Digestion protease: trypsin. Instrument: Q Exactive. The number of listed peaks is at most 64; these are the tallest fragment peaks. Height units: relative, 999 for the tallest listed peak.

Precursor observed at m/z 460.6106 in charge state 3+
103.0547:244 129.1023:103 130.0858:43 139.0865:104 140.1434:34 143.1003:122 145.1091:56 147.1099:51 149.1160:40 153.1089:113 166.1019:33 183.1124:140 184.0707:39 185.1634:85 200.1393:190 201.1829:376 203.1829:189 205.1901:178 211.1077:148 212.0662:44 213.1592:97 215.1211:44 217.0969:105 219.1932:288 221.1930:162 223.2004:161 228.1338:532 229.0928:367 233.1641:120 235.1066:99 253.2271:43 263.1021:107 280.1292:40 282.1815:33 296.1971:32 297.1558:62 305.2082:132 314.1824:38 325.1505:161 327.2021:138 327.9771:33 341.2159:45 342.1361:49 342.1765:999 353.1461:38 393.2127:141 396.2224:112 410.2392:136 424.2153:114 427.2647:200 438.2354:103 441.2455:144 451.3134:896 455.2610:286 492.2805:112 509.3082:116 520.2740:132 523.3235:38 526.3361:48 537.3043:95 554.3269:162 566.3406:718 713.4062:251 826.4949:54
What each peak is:
ion	m/z
y1+ +K[+304.2054]	451.3134
y2+ +D	566.3406
y3+ +F	713.4062
y4+ +L	826.4949
b2+ +LN	228.1338
b3+ +N	342.1765
b4+ +L	455.2610
b5+ +V	554.3269
b2-NH3+	211.1077
b3-NH3+	325.1505
b4-NH3+	438.2354
b5-NH3+	537.3043
a2+	200.1393
a3+	314.1824
a4+	427.2647
a5+	526.3361
internal-LV-CO	185.1634
internal-LV	213.1592
internal-NN	229.0928
internal-FD-CO	235.1066
internal-FD	263.1021
internal-NLV	327.2021
internal-NNLV	441.2455
Match: LNNLVLFDK[+304.2054]
Estimated confidence: 99%
Formula: C57[13C]7H106N15[15N]O17
Mass error: -2.0 ppm
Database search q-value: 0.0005
Order not fixed by the main ion series: L1-N2